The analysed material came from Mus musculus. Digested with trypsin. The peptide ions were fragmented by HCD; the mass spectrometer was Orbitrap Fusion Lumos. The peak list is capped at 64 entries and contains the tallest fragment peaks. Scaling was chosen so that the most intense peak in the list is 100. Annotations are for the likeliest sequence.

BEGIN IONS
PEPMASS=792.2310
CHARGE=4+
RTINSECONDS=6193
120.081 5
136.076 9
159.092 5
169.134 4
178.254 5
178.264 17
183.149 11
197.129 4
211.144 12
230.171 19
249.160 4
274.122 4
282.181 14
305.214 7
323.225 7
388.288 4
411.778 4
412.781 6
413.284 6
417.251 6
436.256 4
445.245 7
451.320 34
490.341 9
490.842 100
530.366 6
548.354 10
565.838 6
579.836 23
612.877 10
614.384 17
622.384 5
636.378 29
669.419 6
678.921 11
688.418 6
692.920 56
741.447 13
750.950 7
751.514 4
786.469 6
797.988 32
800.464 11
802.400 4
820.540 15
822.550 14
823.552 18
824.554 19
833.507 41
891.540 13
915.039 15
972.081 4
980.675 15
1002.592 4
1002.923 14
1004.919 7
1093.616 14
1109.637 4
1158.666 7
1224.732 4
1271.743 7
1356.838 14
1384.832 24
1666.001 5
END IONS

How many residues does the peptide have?
Length: 19 residues.

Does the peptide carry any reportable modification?
Yes, modified as follows: a TMTpro tag on the N-terminus, a TMTpro tag on K18 and a TMTpro tag on K19.

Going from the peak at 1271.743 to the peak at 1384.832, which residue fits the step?
The gap comes to 113.089. The residue that fits is leucine or isoleucine (L/I), residue mass 113.084.

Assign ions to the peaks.
136.076: imm Y
183.149: int. PL-CO
211.144: int. PL
282.181: int. PLA
305.214: cleaved tag
436.256: b1
445.245: int. PLAY
451.320: y1
490.842: y3++
530.366: int. PK(tmtpro)
548.354: y4++
579.836: b7++
612.877: y5++
636.378: b8++
669.419: y6++
688.418: b3-NH3
692.920: b9++
741.447: b10++
750.950: y7++
786.469: y8++
797.988: b11++
833.507: b12++
891.540: y10++
915.039: b13++
980.675: y3
1093.616: b16++
1158.666: b7
1271.743: b8
1356.838: a9
1384.832: b9
1666.001: b12

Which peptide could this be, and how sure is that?
1. (tmtpro)-MLRPLNELLPLAYIEDPK(tmtpro)K(tmtpro) (firm)

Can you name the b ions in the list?
b1, b7, b8, b9, b10, b11, b12, b13 and b16.

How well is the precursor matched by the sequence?
m/z (calc) = 792.2277; error = +4.2 ppm.

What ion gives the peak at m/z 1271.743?
The annotation at m/z 1271.743 is b8, which stands for the first 8 residues (MLRPLNEL), charge 1+.

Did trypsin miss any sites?
Cleavage was missed after K18, for a total of 1.